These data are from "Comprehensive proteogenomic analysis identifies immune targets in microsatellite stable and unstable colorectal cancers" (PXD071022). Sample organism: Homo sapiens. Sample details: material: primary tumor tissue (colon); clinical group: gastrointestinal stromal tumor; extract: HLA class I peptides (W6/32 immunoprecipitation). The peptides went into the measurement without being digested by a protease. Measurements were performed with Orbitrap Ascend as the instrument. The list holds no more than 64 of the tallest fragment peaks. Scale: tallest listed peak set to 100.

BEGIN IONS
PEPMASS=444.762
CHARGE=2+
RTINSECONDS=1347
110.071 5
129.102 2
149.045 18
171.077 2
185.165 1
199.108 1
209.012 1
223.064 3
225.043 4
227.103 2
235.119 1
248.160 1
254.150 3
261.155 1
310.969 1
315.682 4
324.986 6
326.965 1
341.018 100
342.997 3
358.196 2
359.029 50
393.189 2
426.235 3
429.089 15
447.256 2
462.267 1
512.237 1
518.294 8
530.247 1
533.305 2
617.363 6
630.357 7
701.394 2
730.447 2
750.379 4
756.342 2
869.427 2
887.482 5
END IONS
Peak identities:
248.16 y2 +TK
447.26 y4 +AQ
518.29 y5 +A
617.36 y6 +V
730.45 y7 +L
129.10 y1-H2O
254.15 b3-H2O
Proposed peptides:
- GTLVAAQTK, good
PTMs: none; Molecular formula: C38H69N11O13; Bond coverage: 5 of 8; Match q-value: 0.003; Protein match: Nuclear receptor coactivator 2 (NCOA2, Q15596); Position in protein: 344-352; Measured neutral mass: 887.509 Da; Residues the ladder does not order: G1-T2, A6-Q7, T8-K9